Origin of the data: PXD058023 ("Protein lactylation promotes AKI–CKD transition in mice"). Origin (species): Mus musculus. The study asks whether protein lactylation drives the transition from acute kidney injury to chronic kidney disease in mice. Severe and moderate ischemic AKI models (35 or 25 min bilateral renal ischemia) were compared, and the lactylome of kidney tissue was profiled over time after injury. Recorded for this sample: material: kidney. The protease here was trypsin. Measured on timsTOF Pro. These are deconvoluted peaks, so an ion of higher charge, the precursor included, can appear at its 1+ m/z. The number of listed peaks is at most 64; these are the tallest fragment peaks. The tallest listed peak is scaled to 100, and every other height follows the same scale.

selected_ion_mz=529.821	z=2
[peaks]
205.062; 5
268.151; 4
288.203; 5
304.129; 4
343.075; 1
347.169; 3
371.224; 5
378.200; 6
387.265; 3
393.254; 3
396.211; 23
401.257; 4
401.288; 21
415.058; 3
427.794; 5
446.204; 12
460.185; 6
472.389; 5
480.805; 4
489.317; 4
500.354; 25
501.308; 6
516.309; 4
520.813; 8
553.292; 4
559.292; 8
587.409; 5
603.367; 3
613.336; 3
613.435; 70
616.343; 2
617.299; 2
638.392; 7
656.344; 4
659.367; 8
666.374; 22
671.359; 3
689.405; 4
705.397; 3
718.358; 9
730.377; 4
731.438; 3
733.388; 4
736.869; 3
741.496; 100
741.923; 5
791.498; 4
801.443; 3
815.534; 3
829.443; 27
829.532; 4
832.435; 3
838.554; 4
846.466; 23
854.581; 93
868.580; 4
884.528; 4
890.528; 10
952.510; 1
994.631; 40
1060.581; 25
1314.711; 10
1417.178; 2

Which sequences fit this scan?
GM(+15.99)IQLVILR (prob. 99%)

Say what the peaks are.
205.06 b2
288.20 y2
401.29 y3
427.79 y7++
446.20 b4
500.35 y4
501.31 y8++
520.81 precursor-H2O++
559.29 b5
613.44 y5
741.50 y6
854.58 y7
884.53 b8

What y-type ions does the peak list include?
y2, y3, y4, y5, y6, y7 and y8.

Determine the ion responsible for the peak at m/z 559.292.
Peak at m/z 559.292, assigned b5: the first 5 residues (GMIQL), charge 1+.

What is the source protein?
Partitioning defective 3 homolog B (Pard3b, Q9CSB4), residues 582 to 590.